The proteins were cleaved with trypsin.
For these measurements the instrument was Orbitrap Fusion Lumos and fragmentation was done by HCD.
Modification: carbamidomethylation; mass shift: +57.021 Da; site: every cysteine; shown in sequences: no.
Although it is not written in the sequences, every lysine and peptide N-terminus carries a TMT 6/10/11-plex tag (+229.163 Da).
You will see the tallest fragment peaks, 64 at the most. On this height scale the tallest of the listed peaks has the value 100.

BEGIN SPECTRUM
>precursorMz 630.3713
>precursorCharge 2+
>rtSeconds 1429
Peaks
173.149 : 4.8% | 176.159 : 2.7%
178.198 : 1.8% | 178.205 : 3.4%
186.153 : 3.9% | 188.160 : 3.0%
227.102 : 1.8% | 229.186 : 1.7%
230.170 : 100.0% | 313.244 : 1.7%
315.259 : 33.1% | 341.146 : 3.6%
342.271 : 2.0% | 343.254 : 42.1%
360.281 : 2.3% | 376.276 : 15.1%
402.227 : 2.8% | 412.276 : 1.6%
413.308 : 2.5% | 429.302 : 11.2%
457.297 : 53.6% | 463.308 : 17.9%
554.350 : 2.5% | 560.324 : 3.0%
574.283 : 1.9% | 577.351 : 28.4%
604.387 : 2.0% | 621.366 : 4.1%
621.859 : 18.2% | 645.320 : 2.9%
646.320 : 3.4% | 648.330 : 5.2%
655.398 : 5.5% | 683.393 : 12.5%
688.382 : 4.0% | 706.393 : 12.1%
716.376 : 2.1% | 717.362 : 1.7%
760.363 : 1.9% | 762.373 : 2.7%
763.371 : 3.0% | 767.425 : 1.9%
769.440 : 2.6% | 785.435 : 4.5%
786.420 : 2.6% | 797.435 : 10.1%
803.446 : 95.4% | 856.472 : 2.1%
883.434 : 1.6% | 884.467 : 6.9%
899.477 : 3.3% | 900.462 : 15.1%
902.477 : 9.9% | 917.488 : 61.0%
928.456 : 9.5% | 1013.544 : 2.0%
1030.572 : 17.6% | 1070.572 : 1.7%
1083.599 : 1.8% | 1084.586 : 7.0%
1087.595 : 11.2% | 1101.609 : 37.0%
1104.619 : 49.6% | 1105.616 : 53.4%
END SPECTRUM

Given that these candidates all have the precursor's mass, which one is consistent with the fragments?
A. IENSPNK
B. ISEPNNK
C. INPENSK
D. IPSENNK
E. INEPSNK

C, which is INPENSK. The number of matched b and y ions is 4 for A, 4 for B, 13 for C, 4 for D and 9 for E.

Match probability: 99%
Assignments:
| m/z | ion |
|---|---|
| 230.170 | intact tag |
| 803.446 | y5 |
| 917.488 | y6 |
| 457.297 | b2 |
| 343.254 | b1 |
| 315.259 | a1 |
| 577.351 | y3 |
| 621.859 | parent-17(2+) |
| 463.308 | y2 |
| 376.276 | y1 |
| 900.462 | y6-17 |
| 683.393 | b4 |
| 706.393 | y4 |
| 429.302 | a2 |
| 797.435 | b5 |
| 884.467 | b6 |
| 655.398 | a4 |
| 785.435 | y5-18 |
| 621.366 | parent-18(2+) |
| 688.382 | y4-18 |
| 341.146 | internal NPE |
| 899.477 | y6-18 |
| 560.324 | y3-17 |
| 402.227 | y5(2+) |
| 786.420 | y5-17 |
| 769.440 | a5 |
| 554.350 | b3 |
| 856.472 | a6 |
| 227.102 | internal PE |